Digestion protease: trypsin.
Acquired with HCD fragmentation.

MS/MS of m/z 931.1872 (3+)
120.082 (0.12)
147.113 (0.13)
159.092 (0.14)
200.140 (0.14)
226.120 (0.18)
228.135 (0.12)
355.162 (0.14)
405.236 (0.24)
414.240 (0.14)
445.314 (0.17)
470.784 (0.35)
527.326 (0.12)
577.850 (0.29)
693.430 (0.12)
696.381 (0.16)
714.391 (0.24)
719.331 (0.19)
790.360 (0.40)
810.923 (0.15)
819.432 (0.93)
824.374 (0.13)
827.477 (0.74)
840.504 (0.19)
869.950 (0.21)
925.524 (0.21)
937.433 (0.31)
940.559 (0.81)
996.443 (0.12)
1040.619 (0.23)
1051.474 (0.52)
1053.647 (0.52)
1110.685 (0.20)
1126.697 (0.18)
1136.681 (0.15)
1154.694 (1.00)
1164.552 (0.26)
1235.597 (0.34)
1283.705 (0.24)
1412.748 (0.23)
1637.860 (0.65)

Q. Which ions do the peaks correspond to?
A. 147.11 -> y1 +K, 445.31 -> y4 +LGK, 693.43 -> y6 +TF, 840.50 -> y7 +F, 1040.62 -> y9 +SL, 1283.71 -> y11 +NE, 1412.75 -> y12 +E, 1637.86 -> y14 +PQ, 819.43 -> y14++, 869.95 -> y15++ +T, 714.39 -> b7, 827.48 -> b8 +L, 414.24 -> b8++, 940.56 -> b9 +L, 470.78 -> b9++, 1053.65 -> b10 +L, 527.33 -> b10++, 1154.69 -> b11 +T, 577.85 -> b11++, 810.92 -> y14-NH3++, 696.38 -> b7-H2O, 405.24 -> b8-H2O++, 1136.68 -> b11-H2O, 1126.70 -> a11, 226.12 -> PQ internal, 355.16 -> PQE internal, 120.08 -> imm. F

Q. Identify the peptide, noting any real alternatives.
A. RVTNVGSLLLTPQENESLFTFLGKK, very strong

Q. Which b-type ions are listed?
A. b7, b8, b9, b10 and b11.

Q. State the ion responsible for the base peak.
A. The peak at m/z 1154.694 belongs to b11, i.e. the first 11 residues (RVTNVGSLLLT), charge 1+.

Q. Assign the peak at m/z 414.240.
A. The peak at m/z 414.240 is the ion b8++, which here means the first 8 residues (RVTNVGSL), charge 2+.

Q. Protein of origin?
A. Actin nucleation-promoting factor WASL (WASL, O00401), residues 13 to 37.